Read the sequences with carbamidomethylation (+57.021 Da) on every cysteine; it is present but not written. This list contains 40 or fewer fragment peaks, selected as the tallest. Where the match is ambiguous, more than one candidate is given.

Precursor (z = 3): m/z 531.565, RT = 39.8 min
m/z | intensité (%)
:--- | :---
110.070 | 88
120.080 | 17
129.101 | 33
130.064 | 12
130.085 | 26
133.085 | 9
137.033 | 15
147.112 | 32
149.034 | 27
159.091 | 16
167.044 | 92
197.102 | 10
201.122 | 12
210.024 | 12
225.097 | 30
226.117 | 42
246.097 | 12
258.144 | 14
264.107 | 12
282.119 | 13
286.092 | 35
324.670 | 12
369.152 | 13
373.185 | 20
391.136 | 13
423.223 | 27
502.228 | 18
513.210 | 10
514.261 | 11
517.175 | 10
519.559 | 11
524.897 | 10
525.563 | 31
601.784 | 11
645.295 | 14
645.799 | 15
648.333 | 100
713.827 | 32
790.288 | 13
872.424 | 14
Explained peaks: 226.12 (b2-18), 129.10 (y1-18), 147.11 (y1), 525.56 (precursor-18^3+), 423.22 (y3), 130.09 (y1-17), 120.08 (F immonium), 258.14 (y2-18), 872.42 (y7)
Call: KDESM[Oxidation]NSSFQFQ[Deamidated]K, 0.45; other, 0.55
Precursor neutral mass: 1591.673 Da

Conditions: The digesting enzyme was trypsin. Which instrument? Orbitrap Fusion Lumos.